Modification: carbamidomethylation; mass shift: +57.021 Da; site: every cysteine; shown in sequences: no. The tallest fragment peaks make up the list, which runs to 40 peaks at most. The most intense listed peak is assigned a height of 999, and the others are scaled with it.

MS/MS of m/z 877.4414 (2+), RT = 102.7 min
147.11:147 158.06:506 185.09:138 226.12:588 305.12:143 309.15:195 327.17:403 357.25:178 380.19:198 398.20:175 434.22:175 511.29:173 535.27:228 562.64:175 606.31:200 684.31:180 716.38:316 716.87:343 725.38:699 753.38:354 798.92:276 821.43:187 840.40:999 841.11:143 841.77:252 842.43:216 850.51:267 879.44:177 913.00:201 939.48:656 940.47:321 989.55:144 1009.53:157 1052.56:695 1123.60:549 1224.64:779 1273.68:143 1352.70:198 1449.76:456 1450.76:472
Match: (+43.01)-NFPQTALVSFATTGEK (0.99)
Modifications: carbamylation on the N-terminus
Elemental formula: C78H120N20O26
Monoisotopic mass: 1752.8683 Da
Precursor error: -0.0 ppm
From protein: ER membrane protein complex subunit 1 (EMC1, Q8N766)
Protein's organism: Homo sapiens
Neutral mass: 1752.868 Da
Residues the ladder does not order: T13-E15
Peaks accounted for:
147.11  y1
158.06  b1
226.12  PQ internal
305.12  b2
309.15  PQT-H2O internal
327.17  PQT internal
398.20  PQTA internal
434.22  y4
511.29  PQTAL internal
535.27  y5
606.31  y6
684.31  b6-H2O
716.38  y14-H2O^2+
716.87  y14-NH3^2+
725.38  y14^2+
753.38  y7
798.92  y15^2+
840.40  y8
939.48  y9
1052.56  y10
1123.60  y11
1224.64  y12
1352.70  y13
1449.76  y14
1450.76  y14 M+1

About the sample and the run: The origin of the sample is Homo sapiens. Recorded for this sample: strain: NB4; material: cells; medium: RPMI-1640; method: label-free nanoLC-MS/MS, Q Exactive, Top10 HCD. Proteolysis was carried out with trypsin. Fragment ions were generated by HCD.